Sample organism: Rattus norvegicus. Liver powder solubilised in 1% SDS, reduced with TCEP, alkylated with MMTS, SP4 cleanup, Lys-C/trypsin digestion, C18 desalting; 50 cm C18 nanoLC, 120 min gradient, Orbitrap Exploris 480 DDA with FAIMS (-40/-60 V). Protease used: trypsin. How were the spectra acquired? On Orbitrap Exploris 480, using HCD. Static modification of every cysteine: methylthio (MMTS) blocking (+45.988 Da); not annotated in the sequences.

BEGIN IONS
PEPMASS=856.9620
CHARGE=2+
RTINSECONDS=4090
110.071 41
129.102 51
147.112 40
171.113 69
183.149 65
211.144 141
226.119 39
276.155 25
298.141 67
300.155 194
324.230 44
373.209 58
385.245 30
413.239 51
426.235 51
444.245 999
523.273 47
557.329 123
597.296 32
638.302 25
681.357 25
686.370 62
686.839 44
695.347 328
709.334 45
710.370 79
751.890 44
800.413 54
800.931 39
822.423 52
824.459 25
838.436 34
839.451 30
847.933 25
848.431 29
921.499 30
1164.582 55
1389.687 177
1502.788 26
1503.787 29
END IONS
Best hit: LPLPQNEVIADTSSTK
Certainty: very strong
Lower-ranked matches: n/a
PTMs: none; Elemental formula: C74H125N19O27; Matched intensity: 46%; Precursor neutral mass: 1711.909 Da; Stretches of unproven order: P4-Q5, N6-E7, T12-T15
Fragment assignments: 147.112 y1 +K; 523.273 y5; 638.302 y6 +D; 709.334 y7 +A; 822.423 y8 +I; 921.499 y9 +V; 1164.582 y11 +NE; 1389.687 y13 +PQ; 695.347 y13^2+; 1502.788 y14 +L; 751.890 y14^2+; 800.413 y15^2+ +P; 211.144 b2 +LP; 324.230 b3 +L; 129.102 y1-18; 686.839 y13-17^2+; 183.149 a2; 300.155 internal IAD; 413.239 internal EVIA; 681.357 internal PQNEVI; 1503.787 y14 M+1